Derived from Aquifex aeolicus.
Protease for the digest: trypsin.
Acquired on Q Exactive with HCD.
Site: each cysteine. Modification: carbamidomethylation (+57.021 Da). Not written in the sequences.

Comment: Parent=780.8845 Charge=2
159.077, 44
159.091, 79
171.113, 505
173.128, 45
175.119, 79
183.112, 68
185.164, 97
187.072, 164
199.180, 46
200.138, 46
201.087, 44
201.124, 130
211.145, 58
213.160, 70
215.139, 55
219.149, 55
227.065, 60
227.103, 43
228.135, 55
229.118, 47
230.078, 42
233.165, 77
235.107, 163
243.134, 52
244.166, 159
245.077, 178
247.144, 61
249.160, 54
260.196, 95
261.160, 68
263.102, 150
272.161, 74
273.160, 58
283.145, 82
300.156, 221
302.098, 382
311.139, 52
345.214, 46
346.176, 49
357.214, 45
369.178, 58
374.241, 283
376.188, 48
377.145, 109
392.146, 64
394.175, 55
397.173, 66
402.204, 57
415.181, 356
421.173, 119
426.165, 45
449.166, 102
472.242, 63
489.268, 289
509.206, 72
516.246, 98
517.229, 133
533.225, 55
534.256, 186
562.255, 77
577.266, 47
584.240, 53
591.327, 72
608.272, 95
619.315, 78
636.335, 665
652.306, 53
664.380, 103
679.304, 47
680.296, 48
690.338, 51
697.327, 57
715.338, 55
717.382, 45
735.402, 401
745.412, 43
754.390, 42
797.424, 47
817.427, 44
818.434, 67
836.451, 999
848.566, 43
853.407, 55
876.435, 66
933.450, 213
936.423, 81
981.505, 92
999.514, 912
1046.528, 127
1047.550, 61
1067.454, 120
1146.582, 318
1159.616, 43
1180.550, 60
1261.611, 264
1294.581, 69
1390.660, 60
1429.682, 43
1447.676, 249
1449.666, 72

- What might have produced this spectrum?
  LGEDFYTVFDNLK
Probability: 0.99

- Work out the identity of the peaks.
  260.196 y2
374.241 y3
489.268 y4
636.335 y5
735.402 y6
836.451 y7
999.514 y8
1146.582 y9
1261.611 y10
1390.660 y11
1447.676 y12
171.113 b2
300.156 b3
415.181 b4
562.255 b5
357.214 y3-NH3
472.242 y4-NH3
619.315 y5-NH3
818.434 y7-H2O
981.505 y8-H2O
715.338 y12-H2O^2+
397.173 b4-H2O
272.161 a3
534.256 a5
159.077 int GE-CO
173.128 int TV-CO
183.112 int TV-H2O
187.072 int GE
200.138 int NL-CO
201.124 int TV
219.149 int VF-CO
227.065 int ED-H2O
228.135 int NL
230.078 int DN
235.107 int DF-CO
245.077 int ED
247.144 int VF
263.102 int DF
283.145 int FY-CO
302.098 int GED
311.139 int FY
377.145 int FDN
392.146 int EDF
426.165 int DFY
449.166 int GEDF

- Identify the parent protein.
  sulfiredoxin (aq_499, O66789), residues 237 to 249.

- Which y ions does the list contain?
  y2, y3, y4, y5, y6, y7, y8, y9, y10, y11 and y12.

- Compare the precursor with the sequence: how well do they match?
  Since the calculated m/z is 780.8827, the error works out to +2.4 ppm.

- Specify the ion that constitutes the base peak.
  The signal at m/z 836.451 is annotated y7: the last 7 residues (TVFDNLK), charge 1+.